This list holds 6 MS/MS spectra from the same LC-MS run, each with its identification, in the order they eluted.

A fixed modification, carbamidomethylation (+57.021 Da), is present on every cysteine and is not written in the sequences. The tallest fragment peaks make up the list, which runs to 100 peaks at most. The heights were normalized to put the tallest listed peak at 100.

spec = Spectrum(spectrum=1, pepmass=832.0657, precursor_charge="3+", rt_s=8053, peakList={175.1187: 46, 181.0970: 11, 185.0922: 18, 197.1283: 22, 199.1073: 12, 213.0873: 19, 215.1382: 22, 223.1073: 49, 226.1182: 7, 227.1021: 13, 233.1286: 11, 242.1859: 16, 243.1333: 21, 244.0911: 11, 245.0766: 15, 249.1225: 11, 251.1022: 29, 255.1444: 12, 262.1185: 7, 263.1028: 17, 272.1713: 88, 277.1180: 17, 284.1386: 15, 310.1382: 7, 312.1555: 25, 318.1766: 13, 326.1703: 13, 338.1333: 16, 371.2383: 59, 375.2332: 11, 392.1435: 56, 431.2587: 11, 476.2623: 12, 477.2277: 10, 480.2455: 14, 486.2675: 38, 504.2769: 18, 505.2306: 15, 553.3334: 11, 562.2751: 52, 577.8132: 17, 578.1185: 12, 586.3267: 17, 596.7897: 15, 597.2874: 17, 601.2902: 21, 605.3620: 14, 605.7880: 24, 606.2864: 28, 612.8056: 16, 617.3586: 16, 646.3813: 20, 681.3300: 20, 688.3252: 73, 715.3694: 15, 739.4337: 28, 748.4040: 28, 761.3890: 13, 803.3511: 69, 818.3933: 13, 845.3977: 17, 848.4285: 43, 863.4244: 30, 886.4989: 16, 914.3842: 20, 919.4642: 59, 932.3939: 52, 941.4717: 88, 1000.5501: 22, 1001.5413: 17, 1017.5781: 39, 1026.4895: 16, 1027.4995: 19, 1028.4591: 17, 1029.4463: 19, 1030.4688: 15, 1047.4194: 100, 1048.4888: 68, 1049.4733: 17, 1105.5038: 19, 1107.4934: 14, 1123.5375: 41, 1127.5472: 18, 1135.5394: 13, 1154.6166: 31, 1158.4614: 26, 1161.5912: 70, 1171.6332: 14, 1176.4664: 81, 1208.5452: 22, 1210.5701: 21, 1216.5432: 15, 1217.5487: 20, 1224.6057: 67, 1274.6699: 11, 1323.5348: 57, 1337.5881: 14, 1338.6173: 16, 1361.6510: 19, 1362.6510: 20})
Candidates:
#1 KLPVDSVFNK[Carbamyl]FEDEDSDDVPR, 0.99
PTMs: carbamylation on K10
Molecular formula: C108H164N28O40
Precursor neutral mass: 2493.175 Da
Identified fragments: 175.1187 y1; 242.1859 b2; 255.1444 y2-NH3; 272.1713 y2; 312.1555 int. PVD; 371.2383 y3; 392.1435 int. FED; 486.2675 y4; 553.3334 b5; 577.8132 b10-NH3++; 586.3267 b10++; 601.2902 y5; 688.3252 y6; 715.3694 b12-H2O++; 739.4337 b7; 803.3511 y7; 886.4989 b8; 914.3842 y8-H2O; 932.3939 y8; 1000.5501 b9; 1047.4194 y9; 1154.6166 b10-NH3; 1158.4614 y10-H2O; 1176.4664 y10; 1323.5348 y11

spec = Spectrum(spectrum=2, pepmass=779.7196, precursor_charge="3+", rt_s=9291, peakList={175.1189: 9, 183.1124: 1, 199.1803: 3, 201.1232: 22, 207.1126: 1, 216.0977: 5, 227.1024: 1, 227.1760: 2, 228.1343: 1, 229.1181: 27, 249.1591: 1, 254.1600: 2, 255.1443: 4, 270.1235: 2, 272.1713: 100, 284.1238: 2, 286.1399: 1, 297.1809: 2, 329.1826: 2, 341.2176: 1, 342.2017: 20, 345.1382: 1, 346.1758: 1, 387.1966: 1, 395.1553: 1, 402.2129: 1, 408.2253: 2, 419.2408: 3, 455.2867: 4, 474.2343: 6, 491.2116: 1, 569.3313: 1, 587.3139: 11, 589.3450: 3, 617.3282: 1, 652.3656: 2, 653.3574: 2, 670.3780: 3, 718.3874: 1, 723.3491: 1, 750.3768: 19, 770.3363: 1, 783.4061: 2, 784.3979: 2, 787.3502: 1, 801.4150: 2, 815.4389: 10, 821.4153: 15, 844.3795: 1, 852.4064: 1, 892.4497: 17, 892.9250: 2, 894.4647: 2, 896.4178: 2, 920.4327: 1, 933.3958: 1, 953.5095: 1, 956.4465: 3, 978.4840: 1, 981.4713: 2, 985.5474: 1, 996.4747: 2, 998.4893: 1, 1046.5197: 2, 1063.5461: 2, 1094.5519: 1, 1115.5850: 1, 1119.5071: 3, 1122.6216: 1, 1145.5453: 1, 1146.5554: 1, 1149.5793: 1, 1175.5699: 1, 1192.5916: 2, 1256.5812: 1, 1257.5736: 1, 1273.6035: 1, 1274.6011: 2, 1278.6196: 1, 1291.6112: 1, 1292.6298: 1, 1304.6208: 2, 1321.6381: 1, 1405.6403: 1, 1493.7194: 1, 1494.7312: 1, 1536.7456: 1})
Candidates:
#1 DLLLNTMSQEEK[Carbamyl]AAYLSDPR, 0.99
PTMs: carbamylation on K12
Molecular formula: C99H161N27O36S
Precursor neutral mass: 2336.137 Da
Identified fragments: 175.1189 y1; 199.1803 int. LL-CO; 201.1232 a2; 216.0977 int. NT; 227.1760 int. LL; 228.1343 int. LN; 229.1181 b2; 254.1600 y2-H2O; 255.1443 y2-NH3; 272.1713 y2; 329.1826 int. LNT; 341.2176 int. LLN; 342.2017 b3; 345.1382 int. SQE; 387.1966 y3; 455.2867 b4; 474.2343 y4; 569.3313 b5; 587.3139 y5; 652.3656 b6-H2O; 653.3574 b6-NH3; 670.3780 b6; 723.3491 b12++; 750.3768 y6; 783.4061 b7-H2O; 784.3979 b7-NH3; 801.4150 b7; 821.4153 y7; 892.4497 y8; 1046.5197 y9-NH3; 1063.5461 y9; 1145.5453 b10; 1146.5554 b10 isotope; 1175.5699 y10-NH3; 1192.5916 y10; 1256.5812 b11-H2O; 1257.5736 b11-NH3; 1274.6011 b11; 1304.6208 y11-NH3; 1321.6381 y11

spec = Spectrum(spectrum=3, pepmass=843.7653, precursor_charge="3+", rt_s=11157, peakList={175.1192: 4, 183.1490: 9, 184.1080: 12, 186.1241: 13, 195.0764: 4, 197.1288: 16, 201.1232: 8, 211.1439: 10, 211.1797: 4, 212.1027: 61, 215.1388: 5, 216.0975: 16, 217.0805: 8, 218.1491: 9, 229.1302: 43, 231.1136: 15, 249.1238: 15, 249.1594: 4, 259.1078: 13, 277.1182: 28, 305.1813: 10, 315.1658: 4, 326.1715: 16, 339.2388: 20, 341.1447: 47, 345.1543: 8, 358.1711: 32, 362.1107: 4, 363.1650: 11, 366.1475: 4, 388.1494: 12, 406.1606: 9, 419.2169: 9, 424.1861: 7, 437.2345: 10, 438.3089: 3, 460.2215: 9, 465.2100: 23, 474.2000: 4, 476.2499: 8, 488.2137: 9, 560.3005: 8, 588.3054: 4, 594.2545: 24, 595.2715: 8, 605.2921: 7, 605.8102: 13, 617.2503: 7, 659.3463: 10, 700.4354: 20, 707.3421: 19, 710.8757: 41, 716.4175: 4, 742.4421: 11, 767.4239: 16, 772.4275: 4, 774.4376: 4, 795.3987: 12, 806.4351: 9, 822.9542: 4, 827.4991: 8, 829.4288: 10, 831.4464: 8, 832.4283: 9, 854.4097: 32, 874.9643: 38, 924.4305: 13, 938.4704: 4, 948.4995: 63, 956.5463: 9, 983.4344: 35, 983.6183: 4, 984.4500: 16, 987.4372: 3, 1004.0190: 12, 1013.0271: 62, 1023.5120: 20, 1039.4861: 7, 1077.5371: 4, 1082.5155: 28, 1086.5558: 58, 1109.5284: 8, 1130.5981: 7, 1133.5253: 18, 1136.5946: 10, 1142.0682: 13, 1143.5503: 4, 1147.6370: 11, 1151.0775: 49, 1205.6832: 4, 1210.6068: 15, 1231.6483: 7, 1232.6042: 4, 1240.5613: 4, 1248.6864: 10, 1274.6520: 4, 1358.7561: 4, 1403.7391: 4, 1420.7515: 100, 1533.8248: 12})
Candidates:
#1 [Carbamyl]-GKEFEFSQLPLKVEFLECSAK, 0.85
#2 GK[Carbamyl]EFEFSQLPLKVEFLECSAK, 0.10
PTMs: carbamylation on the N-terminus
Molecular formula: C115H177N27O35S
Precursor neutral mass: 2528.274 Da
Identified fragments (best match): 183.1490 int. LP-CO; 201.1232 y2-NH3; 211.1439 int. LP; 212.1027 b2-NH3; 216.0975 int. SQ; 218.1491 y2; 229.1302 b2; 249.1238 int. EF-CO; 259.1078 int. EF-H2O; 277.1182 int. EF; 305.1813 y3; 339.2388 int. PLK; 341.1447 b3-NH3; 345.1543 int. FSQ-H2O; 358.1711 b3; 363.1650 int. FSQ; 388.1494 int. EFE-H2O; 406.1606 int. EFE; 424.1861 int. FEF; 438.3089 int. PLKV; 465.2100 y4; 476.2499 int. FSQL; 488.2137 b4-NH3; 594.2545 y5; 595.2715 b10-NH3++; 605.8102 y10++; 617.2503 b5-NH3; 707.3421 y6; 710.8757 y12++; 767.4239 y13++; 829.4288 b14-H2O++; 831.4464 y14++; 854.4097 y7; 874.9643 y15++; 948.4995 y16++; 983.4344 y8; 1004.0190 y17-H2O++; 1013.0271 y17++; 1077.5371 y18-H2O++; 1082.5155 y9; 1086.5558 y18++; 1109.5284 b9; 1142.0682 y19-H2O++; 1151.0775 y19++; 1210.6068 y10; 1403.7391 y12-NH3; 1420.7515 y12; 1533.8248 y13

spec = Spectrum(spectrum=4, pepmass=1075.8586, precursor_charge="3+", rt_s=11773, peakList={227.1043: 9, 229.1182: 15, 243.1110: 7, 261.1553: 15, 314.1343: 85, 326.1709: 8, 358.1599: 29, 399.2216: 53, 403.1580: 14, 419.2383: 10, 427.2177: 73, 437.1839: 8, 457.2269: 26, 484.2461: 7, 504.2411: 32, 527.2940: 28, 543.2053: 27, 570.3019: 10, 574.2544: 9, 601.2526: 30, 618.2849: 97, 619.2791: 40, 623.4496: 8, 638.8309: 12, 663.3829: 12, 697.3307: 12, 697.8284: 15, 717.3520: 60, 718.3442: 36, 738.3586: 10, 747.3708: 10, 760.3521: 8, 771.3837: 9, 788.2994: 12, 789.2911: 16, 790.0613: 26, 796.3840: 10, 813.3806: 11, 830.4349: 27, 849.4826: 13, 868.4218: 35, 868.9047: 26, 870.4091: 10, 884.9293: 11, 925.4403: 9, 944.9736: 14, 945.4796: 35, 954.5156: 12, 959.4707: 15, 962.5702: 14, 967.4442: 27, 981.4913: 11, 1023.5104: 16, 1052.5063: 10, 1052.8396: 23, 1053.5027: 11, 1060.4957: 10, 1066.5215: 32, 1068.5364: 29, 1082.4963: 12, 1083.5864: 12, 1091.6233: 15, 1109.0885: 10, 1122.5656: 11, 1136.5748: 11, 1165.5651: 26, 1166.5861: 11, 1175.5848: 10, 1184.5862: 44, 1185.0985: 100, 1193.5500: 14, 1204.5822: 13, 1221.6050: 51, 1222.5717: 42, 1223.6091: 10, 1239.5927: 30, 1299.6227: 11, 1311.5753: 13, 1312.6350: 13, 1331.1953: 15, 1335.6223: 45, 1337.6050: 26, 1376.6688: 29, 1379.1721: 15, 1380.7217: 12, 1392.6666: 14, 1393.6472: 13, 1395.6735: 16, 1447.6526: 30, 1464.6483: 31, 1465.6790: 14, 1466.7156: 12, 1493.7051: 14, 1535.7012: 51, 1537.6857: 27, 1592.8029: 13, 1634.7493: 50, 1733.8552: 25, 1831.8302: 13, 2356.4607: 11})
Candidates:
#1 SEPIPESNDGPVK[Carbamyl]VVVAENFDEIVNNENK, 0.90
#2 [Carbamyl]-SEPIPESNDGPVKVVVAENFDEIVNNENK, 0.10
PTMs: carbamylation on K13
Molecular formula: C138H217N37O52
Precursor neutral mass: 3224.554 Da
Identified fragments (best match): 261.1553 y2; 314.1343 b3; 358.1599 int. DEI; 399.2216 a4; 427.2177 b4; 457.2269 int. DEIV; 504.2411 y4; 543.2053 int. PESND; 601.2526 y5-NH3; 618.2849 y5; 697.3307 b13++; 697.8284 b13++ isotope; 717.3520 y6; 738.3586 b14-NH3++; 830.4349 y7; 959.4707 y8; 1222.5717 b12; 1335.6223 y11; 1393.6472 b13; 1447.6526 y12-NH3; 1464.6483 y12; 1535.7012 y13; 1634.7493 y14; 1733.8552 y15

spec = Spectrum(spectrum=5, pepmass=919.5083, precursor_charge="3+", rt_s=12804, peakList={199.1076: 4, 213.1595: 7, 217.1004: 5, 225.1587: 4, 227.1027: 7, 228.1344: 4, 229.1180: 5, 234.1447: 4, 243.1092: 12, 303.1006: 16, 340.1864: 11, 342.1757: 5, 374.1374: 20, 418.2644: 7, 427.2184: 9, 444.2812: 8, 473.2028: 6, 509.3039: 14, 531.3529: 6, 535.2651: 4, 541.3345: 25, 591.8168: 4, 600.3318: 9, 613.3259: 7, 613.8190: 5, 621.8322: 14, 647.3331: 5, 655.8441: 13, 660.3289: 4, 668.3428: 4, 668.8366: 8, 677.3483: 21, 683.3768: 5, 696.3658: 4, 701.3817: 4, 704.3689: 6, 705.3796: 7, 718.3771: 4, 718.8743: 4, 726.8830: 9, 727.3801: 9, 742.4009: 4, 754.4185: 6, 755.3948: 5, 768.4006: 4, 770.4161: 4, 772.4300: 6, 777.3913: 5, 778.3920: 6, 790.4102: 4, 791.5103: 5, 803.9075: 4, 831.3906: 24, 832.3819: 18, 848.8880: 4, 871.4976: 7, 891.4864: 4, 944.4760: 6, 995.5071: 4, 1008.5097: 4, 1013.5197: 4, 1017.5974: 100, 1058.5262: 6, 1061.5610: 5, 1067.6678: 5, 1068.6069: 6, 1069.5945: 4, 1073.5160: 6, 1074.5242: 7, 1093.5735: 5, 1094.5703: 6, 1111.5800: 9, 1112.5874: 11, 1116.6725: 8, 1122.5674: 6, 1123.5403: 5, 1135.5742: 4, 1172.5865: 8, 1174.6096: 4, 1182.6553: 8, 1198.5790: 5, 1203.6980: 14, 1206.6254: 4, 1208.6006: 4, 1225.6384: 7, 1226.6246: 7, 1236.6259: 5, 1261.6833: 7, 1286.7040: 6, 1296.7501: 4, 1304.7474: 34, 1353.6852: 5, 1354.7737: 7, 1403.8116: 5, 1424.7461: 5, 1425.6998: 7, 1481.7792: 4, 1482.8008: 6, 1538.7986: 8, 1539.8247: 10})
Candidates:
#1 [Carbamyl]-LGDKIHGFTVNQVTSVPELFLTAVK, 0.90
PTMs: carbamylation on the N-terminus
Molecular formula: C126H202N32O37
Precursor neutral mass: 2755.503 Da
Identified fragments: 340.1864 int. PEL; 342.1757 int. VNQ; 418.2644 y4; 509.3039 y9++; 531.3529 y5; 613.3259 b11++; 668.3428 b12-H2O++; 668.8366 b12-NH3++; 677.3483 b12++; 701.3817 int. PELFLT; 718.3771 b13-NH3++; 718.8743 b13-NH3++ isotope; 726.8830 b13++; 727.3801 b13++ isotope; 768.4006 b14-H2O++; 791.5103 y7; 995.5071 b9-NH3; 1017.5974 y9; 1093.5735 b10-H2O; 1094.5703 b10-NH3; 1111.5800 b10; 1112.5874 b10 isotope; 1116.6725 y10; 1203.6980 y11; 1208.6006 b11-NH3; 1225.6384 b11; 1304.7474 y12; 1353.6852 b12; 1403.8116 y13

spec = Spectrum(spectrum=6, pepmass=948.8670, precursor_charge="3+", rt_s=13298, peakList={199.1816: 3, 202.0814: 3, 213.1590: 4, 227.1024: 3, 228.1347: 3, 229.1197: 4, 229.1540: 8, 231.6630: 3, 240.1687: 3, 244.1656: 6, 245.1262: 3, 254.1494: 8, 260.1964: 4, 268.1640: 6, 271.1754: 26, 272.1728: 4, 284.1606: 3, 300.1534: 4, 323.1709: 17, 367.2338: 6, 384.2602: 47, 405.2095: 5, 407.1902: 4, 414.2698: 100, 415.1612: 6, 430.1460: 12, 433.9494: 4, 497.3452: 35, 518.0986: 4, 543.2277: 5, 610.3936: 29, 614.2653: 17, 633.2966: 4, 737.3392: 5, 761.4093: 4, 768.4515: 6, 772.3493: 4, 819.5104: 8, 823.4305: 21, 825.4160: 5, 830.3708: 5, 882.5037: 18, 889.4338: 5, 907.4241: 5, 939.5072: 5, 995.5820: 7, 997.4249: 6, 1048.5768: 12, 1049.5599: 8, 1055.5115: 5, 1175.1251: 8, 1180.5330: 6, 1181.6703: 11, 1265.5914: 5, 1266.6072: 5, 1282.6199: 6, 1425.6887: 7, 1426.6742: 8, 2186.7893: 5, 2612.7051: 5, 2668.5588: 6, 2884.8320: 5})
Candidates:
#1 [Carbamyl]-VKIIPPQPMEGLGFLDALNSAPVPGIK, 0.90
PTMs: carbamylation on the N-terminus
Molecular formula: C131H214N32O36S
Precursor neutral mass: 2843.579 Da
Identified fragments: 202.0814 int. NS; 228.1347 int. LN; 229.1197 int. LD; 240.1687 b4-H2O++; 254.1494 b2-NH3; 260.1964 y2; 268.1640 int. APV; 271.1754 b2; 300.1534 int. EGL; 323.1709 int. PPQ; 367.2338 b3-NH3; 384.2602 b3; 414.2698 y4; 415.1612 int. PMEG; 497.3452 b4; 610.3936 y6; 768.4515 y8; 819.5104 b7; 882.5037 y9; 995.5820 y10; 1181.6703 y12

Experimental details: Organism: Homo sapiens. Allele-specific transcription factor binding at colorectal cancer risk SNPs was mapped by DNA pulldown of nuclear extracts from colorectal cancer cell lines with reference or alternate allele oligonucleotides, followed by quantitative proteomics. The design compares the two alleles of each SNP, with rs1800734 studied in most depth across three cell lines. Protease: trypsin. The technique used to fragment the peptides was HCD.